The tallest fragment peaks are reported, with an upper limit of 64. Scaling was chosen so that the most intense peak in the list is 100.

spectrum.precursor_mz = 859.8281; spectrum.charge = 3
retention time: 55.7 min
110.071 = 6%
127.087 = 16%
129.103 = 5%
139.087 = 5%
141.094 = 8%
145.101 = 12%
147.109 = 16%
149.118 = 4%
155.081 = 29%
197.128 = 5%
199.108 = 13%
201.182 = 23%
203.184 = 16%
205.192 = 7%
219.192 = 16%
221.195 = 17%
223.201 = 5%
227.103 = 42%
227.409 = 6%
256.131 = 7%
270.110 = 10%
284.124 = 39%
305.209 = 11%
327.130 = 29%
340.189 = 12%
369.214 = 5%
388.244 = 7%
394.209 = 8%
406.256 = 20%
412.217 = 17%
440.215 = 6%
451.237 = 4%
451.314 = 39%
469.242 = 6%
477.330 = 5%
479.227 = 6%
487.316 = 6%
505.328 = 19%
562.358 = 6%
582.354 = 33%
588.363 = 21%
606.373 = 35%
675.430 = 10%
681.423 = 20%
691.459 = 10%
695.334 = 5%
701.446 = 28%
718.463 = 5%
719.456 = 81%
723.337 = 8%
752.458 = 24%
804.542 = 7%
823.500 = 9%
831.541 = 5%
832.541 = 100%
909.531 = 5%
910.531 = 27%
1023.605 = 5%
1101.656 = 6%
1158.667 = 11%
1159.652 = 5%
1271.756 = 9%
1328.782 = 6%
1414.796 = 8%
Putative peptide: (+304.21)-TVTLIPGDGIGPEISAAVMK(+304.21)
ID confidence: high, 99%
Elemental formula: C101[13C]14H197N27[15N]2O34S
Theoretical neutral mass: 2576.4709 Da
Backbone bonds with an ion: 16 of 19
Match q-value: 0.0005
Protein: Isocitrate dehydrogenase [NAD] subunit, mitochondrial (IDH3A, A0A8C2QX64)
Protein positions: 61-80
Taxon: Capra hircus
Ions assigned: 127.087: int(PG-CO), 155.081: int(PG), 199.108: int(PE-CO), 227.103: int(PE), 284.124: int(GPE), 305.209: tag ion, 327.130: int(PGDG), 406.256: b1, 440.215: int(PGDGI), 451.314: y1, 477.330: a2, 487.316: b2-H2O, 505.328: b2, 582.354: y2, 588.363: b3-H2O, 606.373: b3, 681.423: y3, 691.459: a4, 701.446: b4-H2O, 719.456: b4, 752.458: y4, 804.542: a5, 823.500: y5, 832.541: b5, 910.531: y6, 1023.605: y7, 1101.656: b8, 1158.667: b9, 1271.756: b10, 1328.782: b11

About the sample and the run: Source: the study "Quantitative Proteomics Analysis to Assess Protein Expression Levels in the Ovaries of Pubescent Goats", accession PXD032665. organism=Capra hircus. Cleaved with trypsin. The instrument used was Q Exactive HF.